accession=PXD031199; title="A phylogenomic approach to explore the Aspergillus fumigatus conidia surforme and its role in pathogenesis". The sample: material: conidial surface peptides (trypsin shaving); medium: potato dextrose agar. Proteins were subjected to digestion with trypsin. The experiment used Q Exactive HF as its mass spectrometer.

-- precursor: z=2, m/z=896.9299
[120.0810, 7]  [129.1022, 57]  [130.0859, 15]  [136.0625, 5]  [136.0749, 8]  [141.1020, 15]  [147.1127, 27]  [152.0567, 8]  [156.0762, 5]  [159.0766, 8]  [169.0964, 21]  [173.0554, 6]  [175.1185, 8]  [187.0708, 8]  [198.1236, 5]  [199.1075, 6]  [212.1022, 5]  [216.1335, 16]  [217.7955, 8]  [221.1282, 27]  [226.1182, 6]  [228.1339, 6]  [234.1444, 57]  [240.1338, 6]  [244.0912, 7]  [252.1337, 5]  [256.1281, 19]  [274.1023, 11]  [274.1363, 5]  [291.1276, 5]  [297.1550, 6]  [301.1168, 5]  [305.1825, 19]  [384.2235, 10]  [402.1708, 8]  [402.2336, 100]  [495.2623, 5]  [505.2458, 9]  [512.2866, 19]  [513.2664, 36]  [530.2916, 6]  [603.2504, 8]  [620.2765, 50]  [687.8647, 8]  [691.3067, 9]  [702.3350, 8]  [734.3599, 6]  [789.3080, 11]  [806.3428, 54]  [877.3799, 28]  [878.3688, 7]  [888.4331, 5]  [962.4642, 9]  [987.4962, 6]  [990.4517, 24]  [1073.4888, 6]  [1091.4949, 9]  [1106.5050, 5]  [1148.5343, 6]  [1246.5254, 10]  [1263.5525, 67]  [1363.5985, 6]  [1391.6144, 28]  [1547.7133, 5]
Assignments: y1-H2O at 129.1022, y1-NH3 at 130.0859, immonium Y at 136.0749, internal PA-CO at 141.1020, y1 at 147.1127, internal TG at 159.0766, internal PA at 169.0964, internal GD at 173.0554, internal AD at 187.0708, internal QP-CO at 198.1236, y2-H2O at 216.1335, internal QP at 226.1182, y2 at 234.1444, internal DQ at 244.0912, internal PAS at 256.1281, internal TGD at 274.1023, internal QPA at 297.1550, y3 at 305.1825, y4-H2O at 384.2235, y4 at 402.2336, b4 at 505.2458, y5-H2O at 512.2866, y5-NH3 at 513.2664, y5 at 530.2916, b5-NH3 at 603.2504, b5 at 620.2765, b6 at 691.3067, y7 at 702.3350, b7-NH3 at 789.3080, b7 at 806.3428, b8 at 877.3799, a9 at 962.4642, y10 at 987.4962, b9 at 990.4517, b10-H2O at 1073.4888, b10 at 1091.4949, b11 at 1148.5343, b12-NH3 at 1246.5254, b12 at 1263.5525, b13 at 1391.6144
Proposed sequence: RYNADADALTGDQPASK (high, 99%)
Modified residues: none; Formula: C74H117N23O29; Calculated mass: 1791.8388 Da; Precursor error: +3.6 ppm; Bond coverage: 13 of 16; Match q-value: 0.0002; Neutral mass: 1791.845 Da; Stretches of unproven order: R1-A4